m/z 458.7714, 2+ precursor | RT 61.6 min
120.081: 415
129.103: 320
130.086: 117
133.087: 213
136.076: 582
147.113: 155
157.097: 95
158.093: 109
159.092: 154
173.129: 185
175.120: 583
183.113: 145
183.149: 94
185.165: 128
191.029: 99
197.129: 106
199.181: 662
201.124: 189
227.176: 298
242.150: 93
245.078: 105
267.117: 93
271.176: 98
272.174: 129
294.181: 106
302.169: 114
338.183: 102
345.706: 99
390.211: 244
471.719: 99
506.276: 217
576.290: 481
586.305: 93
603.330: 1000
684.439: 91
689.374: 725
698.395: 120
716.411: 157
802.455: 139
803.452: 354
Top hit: ISLPSMIR, 0.99
Share of listed intensity explained: 35%; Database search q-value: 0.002; Order not fixed by the main ion series: S5-I7
Marked peaks: y1-NH3 at 158.093, a2 at 173.129, y1 at 175.120, b2-H2O at 183.113, b2 at 201.124, y2-NH3 at 271.176, y5++ at 302.169, y4 at 506.276, y5-NH3 at 586.305, y5 at 603.330, y6 at 716.411, y7 at 803.452

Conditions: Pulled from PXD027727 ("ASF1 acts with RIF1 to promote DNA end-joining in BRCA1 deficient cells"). The sample comes from Homo sapiens. The sample: strain: HEK293T; material: cells; genotype: SFB tag knock-in at endogenous RIF1 N-terminus; treatment: bait: SFB-RIF1; extract: chromatin fraction, tandem affinity purification. Peptides were generated by digestion with trypsin. Setup: Q Exactive HF, HCD.